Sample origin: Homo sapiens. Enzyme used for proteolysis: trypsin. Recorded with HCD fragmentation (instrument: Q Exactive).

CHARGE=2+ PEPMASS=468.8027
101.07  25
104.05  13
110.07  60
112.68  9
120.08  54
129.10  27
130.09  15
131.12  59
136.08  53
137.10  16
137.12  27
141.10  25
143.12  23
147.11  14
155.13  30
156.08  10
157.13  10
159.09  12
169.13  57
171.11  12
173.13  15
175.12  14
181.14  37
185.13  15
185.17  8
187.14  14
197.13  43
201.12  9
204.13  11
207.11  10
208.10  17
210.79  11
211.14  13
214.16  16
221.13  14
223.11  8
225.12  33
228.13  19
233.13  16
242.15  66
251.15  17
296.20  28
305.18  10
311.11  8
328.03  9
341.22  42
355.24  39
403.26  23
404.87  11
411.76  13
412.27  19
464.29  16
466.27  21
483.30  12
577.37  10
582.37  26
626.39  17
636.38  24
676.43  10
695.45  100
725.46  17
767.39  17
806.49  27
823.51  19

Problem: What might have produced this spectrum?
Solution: LQLVQLSK(+8)
Probability correct: 99%
Competing matches: -

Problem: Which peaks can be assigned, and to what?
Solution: b6 695.45 | b2 242.15 | internal-QLV 341.22 | b3 355.24 | b2-17 225.12 | y1 155.13 | y7-17 806.49 | y1-18 137.12 | b5 582.37 | immonium Q 101.07 | y7-18^2 403.26 | y4-17 466.27 | y7 823.51 | y7^2 412.27 | a2 214.16 | y4 483.30

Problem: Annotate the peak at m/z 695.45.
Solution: The ion observed at m/z 695.45 is b6. It represents the first 6 residues (LQLVQL), charge 1+.